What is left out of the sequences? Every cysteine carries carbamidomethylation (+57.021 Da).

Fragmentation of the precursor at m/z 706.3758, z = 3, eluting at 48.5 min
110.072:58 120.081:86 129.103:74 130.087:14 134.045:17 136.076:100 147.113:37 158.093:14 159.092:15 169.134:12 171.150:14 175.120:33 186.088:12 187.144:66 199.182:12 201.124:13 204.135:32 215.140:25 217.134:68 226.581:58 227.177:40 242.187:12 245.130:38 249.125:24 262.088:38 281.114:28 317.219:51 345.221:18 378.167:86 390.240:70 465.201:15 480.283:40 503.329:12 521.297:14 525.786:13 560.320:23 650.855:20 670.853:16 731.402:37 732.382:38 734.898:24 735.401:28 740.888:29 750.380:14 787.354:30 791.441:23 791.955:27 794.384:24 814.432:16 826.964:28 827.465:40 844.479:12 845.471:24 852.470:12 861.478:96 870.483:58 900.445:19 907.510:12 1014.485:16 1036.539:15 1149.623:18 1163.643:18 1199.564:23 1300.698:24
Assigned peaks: 134.045 = y1, 281.114 = y2, 378.167 = y3, 465.201 = y4, 242.187 = b2, 525.786 = b10(2+), 1163.643 = b11, 1300.698 = b12, 650.855 = b12(2+), 734.898 = b14(2+), 791.441 = b15(2+), 826.964 = b16(2+), 870.483 = b17(2+), 861.478 = b17-H2O(2+), 110.072 = imm. H, 120.081 = imm. F, 735.401 = b14(2+) M+1, 827.465 = b16(2+) M+1
Possible sequences:
#1 IKHTDDAGLVLHPALASPFD (prob. 99%)
Modifications: none; Elemental formula: C96H149N25O29; Protein match: Galactolipid galactosyltransferase SFR2, chloroplastic (SFR2, Q93Y07); Position in protein: 603-622; Species: Arabidopsis thaliana; Order not shown by the fragments: I1-K2, H3-V10, P13-A14

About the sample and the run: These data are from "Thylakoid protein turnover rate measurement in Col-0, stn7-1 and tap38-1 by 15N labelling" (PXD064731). The sample is from Arabidopsis thaliana. Recorded for this sample: strain: Col-0; genotype: wild type; treatment: 15N metabolic labelling. The protease here was trypsin. Fragmentation was carried out by HCD, with Orbitrap Exploris 240 as the instrument.